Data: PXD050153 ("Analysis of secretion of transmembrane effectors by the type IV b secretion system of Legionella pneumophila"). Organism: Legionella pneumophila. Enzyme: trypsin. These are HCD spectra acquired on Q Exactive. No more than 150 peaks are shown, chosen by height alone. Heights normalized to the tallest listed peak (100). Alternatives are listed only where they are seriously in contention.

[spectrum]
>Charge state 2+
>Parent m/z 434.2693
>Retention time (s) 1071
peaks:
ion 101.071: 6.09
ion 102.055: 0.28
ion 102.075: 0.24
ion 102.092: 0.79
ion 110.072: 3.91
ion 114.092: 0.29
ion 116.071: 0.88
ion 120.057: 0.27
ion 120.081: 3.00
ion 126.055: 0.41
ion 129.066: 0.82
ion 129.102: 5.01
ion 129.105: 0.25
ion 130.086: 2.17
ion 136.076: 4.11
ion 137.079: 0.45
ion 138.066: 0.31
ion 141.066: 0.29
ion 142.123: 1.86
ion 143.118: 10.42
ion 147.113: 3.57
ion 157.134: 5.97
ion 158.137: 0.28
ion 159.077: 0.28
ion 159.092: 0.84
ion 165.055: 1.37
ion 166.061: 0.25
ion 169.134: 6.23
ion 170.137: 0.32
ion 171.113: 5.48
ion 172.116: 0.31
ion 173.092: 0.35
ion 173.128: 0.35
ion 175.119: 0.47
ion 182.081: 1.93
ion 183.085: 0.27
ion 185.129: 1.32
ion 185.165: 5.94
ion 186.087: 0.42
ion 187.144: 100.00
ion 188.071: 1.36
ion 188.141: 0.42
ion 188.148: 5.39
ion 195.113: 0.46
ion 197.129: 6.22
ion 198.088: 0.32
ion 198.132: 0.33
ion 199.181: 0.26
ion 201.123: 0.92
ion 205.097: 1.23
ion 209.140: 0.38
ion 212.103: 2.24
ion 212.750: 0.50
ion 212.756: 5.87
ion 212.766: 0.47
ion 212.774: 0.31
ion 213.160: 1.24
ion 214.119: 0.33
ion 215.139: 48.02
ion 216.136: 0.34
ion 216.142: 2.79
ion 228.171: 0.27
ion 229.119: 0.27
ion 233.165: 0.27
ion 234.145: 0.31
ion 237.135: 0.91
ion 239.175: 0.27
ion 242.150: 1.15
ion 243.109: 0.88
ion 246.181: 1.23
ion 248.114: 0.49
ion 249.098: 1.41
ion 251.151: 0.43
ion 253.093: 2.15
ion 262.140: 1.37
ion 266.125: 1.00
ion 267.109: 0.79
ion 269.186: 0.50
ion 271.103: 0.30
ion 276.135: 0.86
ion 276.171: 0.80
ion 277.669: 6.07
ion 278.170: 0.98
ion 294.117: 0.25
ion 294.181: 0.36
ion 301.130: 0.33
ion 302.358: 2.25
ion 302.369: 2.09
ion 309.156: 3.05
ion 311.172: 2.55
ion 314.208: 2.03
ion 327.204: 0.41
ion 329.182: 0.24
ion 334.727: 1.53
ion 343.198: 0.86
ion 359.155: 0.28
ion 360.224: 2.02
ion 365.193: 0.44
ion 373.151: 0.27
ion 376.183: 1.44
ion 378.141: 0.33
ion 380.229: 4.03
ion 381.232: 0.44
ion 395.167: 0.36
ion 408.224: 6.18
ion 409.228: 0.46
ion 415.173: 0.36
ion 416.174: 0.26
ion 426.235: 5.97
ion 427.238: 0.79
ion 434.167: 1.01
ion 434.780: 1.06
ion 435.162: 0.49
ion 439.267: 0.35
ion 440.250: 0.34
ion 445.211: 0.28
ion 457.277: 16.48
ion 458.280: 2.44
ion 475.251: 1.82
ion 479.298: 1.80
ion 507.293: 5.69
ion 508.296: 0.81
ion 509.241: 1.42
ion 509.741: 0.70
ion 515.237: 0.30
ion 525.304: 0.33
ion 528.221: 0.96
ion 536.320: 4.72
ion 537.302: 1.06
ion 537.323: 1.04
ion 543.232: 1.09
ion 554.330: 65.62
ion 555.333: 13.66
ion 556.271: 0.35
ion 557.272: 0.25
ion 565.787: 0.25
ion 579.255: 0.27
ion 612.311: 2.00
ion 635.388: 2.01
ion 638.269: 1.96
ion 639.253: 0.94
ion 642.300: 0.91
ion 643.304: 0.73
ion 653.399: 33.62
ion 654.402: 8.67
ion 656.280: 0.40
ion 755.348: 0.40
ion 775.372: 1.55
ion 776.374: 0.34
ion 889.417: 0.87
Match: TIVPPNVK
ID confidence: 0.99
Mods: none | Chemical formula: C40H70N10O11 | Matched intensity: 71% | Bonds covered: 6 of 7 | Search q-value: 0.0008 | Observed mass: 866.524 Da | Specificity: one end was not made by the enzyme | Residues whose order the peaks leave open: T1-I2
Interpreted peaks: 129.102 -> y1-H2O; 130.086 -> y1-NH3; 147.113 -> y1; 185.165 -> internal IV-CO; 187.144 -> a2; 188.148 -> a2 iso1; 195.113 -> internal PP; 197.129 -> b2-H2O; 198.132 -> b2-H2O iso1; 212.103 -> internal PN; 213.160 -> internal IV; 214.119 -> internal NV; 215.139 -> b2; 216.142 -> b2 iso1; 228.171 -> y2-H2O; 246.181 -> y2; 277.669 -> y5 2+; 278.170 -> y5 2+ iso1; 294.181 -> internal VPP; 309.156 -> internal PPN; 311.172 -> internal PNV; 314.208 -> b3; 327.204 -> y6 2+; 343.198 -> y3-NH3; 360.224 -> y3; 408.224 -> internal VPPN; 409.228 -> internal VPPN iso1; 439.267 -> y4-H2O; 440.250 -> y4-NH3; 457.277 -> y4; 458.280 -> y4 iso1; 537.302 -> y5-NH3; 554.330 -> y5; 555.333 -> y5 iso1; 653.399 -> y6; 654.402 -> y6 iso1